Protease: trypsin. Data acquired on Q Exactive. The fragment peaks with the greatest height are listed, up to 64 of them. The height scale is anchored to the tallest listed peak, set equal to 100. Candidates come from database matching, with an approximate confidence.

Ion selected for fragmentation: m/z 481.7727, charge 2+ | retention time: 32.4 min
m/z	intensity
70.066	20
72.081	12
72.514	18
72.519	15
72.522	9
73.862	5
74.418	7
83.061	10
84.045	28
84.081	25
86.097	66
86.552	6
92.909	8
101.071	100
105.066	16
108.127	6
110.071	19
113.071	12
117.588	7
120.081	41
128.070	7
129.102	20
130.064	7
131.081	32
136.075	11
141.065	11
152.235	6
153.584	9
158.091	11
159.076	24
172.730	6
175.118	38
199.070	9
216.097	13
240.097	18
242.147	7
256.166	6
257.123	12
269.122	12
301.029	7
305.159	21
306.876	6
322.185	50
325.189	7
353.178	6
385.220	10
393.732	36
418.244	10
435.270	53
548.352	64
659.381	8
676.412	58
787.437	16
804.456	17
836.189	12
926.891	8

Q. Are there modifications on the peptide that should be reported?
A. No, none.

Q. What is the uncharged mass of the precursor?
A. Result 961.531 Da; calc: (m/z − 1.00728) × 2.

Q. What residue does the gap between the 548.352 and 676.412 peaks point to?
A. The spacing comes out at 128.060. That corresponds to glutamine (Q), residue mass 128.059.

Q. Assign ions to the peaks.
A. {"y1": 175.118, "y2": 322.185, "y3": 435.270, "y4": 548.352, "y5": 676.412, "b2": 159.076, "y1-17": 158.091, "y2-17": 305.159, "y3-17": 418.244, "y5-17": 659.381, "y6-17": 787.437, "b2-18": 141.065, "b3-18": 269.122, "a2": 131.081, "internal SQ": 216.097, "internal QI": 242.147, "internal QQ": 257.123, "Q-17 immonium": 84.045, "L/I immonium": 86.097, "Q immonium": 101.071, "F immonium": 120.081}

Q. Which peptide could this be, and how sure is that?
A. ASQQIIFR
Estimated confidence: very high, 99%

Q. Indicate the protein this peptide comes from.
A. Putative Nitrite oxidoreductase, beta subunit (NITMOv2_4027, A0A0K2GHK9), residues 366 to 373; number of other genes with the same peptide: 4.

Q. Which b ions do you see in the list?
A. b2.